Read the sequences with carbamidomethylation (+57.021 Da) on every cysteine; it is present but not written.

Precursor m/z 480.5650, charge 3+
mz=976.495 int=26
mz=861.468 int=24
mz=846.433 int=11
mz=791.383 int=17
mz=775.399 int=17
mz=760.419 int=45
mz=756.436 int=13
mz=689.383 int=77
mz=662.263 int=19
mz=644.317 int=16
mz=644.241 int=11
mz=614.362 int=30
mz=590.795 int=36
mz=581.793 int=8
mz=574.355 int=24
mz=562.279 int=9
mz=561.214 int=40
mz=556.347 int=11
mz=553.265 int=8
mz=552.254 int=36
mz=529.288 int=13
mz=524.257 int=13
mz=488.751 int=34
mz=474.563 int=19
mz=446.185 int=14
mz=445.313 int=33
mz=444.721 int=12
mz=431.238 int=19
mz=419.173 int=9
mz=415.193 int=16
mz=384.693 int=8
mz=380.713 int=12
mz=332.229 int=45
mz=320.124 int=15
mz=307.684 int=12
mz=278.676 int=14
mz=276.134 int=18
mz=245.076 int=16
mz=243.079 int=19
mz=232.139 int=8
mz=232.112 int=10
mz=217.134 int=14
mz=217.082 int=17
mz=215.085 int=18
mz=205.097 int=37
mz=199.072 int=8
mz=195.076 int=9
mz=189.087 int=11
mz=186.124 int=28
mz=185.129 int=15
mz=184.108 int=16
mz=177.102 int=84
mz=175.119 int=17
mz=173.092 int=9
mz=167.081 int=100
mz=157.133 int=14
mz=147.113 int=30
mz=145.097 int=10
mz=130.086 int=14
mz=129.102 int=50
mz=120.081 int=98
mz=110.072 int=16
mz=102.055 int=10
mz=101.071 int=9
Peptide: QMGFDTADEIGKK
Certainty: 99%
Mods: none; Chemical formula: C61H98N16O22S; Calculated monoisotopic mass: 1438.6762 Da; Matched intensity: 66%; Cleavages seen: 9 of 12; Protein match: ATP synthase gamma chain (atpG, A0ABX6EKH6); Residues: 146-158; Measured neutral mass: 1438.673 Da; Order taken from the database: Q1-M2, G3-F4, G11-K12
Marked peaks:
101.071  a1
102.055  E immonium
120.081  F immonium
129.102  y1-H2O
130.086  y1-NH3
145.097  int TA-CO
147.113  y1
173.092  int TA
177.102  int GF-CO
186.124  int GK
189.087  int DT-CO
199.072  int DT-H2O
205.097  int GF
217.082  int DT
232.112  a2
243.079  b2-NH3
245.076  int DE
278.676  y5-H2O++
320.124  int GFD
332.229  y3
380.713  y7++
431.238  y8++
445.313  y4
446.185  b4-H2O
474.563  parent-H2O+++
488.751  y9++
556.347  y5-H2O
561.214  b5-H2O
574.355  y5
581.793  y11-H2O++
590.795  y11++
662.263  b6-H2O
689.383  y6
760.419  y7
861.468  y8
976.495  y9

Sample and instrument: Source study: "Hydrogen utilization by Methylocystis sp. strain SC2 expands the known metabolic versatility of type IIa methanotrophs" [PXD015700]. Sample source (organism): Methylocystis hydrogenophila. Cell pellets lysed by sonication in 2% sodium deoxycholate with TCEP at 95 °C, alkylated with iodoacetamide, digested with LysC and trypsin, SDC removed with TFA, C18 desalted; label-free LC-MS/MS on Q Exactive. Sample conditions: strain: SC2; material: cells. Protease: trypsin. Acquisition was done on Q Exactive.